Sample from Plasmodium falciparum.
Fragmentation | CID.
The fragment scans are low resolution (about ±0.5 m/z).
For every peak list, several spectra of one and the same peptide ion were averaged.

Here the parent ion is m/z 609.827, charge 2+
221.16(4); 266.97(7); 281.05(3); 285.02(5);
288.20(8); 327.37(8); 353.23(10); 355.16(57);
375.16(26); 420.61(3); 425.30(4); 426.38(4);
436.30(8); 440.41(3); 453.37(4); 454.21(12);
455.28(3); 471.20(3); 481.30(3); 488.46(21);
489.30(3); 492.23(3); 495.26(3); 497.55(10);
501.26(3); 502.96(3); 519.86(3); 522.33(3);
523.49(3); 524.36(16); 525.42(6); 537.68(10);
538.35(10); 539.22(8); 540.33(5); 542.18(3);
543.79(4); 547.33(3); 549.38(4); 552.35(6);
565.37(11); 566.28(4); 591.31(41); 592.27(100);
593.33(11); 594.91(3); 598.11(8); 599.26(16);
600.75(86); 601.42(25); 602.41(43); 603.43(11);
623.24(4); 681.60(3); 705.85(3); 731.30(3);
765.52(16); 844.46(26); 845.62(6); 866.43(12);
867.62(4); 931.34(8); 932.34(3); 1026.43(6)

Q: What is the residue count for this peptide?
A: Length: 10 residues.

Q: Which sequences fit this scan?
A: Q(pyro)LQTYNLSLR
Certainty: 99%

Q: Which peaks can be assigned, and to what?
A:
600.75	precursor-H2O^2+
602.41	y5
844.46	b7
375.16	y3
488.46	y4
599.26	b5-H2O
765.52	y6
454.21	b4
866.43	y7
603.43	y5 isotope
353.23	b3
436.30	b4-H2O
931.34	b8
288.20	y2
1026.43	b9-H2O
845.62	b7 isotope
426.38	a4
867.62	y7 isotope
489.30	y4 isotope
455.28	b4 isotope
731.30	b6
932.34	b8 isotope